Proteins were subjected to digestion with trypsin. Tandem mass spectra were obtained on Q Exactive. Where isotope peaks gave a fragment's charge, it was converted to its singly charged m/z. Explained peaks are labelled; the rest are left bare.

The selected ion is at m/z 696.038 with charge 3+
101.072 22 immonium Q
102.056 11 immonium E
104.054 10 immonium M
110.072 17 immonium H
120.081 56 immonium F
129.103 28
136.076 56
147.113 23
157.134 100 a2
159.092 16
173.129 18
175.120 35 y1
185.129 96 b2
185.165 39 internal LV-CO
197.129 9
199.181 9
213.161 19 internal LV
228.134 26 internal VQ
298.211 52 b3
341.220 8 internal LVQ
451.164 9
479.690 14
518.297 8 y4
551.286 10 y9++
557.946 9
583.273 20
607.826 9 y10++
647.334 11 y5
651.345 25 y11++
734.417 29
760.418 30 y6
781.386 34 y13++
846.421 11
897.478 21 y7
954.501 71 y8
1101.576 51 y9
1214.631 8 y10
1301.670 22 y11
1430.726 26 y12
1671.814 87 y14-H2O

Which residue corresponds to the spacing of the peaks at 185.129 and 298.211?
Delta = 113.082; match: leucine or isoleucine (L/I) (residue mass 113.084).

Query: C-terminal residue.
Arginine (R).

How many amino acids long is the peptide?
18 amino acid residues.

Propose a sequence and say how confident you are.
1) AILVQMESLFGHLEEITR | 0.99

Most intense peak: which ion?
Peak at m/z 157.134, assigned a2: the first 2 residues (AI), charge 1+, minus CO.

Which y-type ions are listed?
y1, y4, y5, y6, y7, y8, y9, y10, y11, y12 and y13.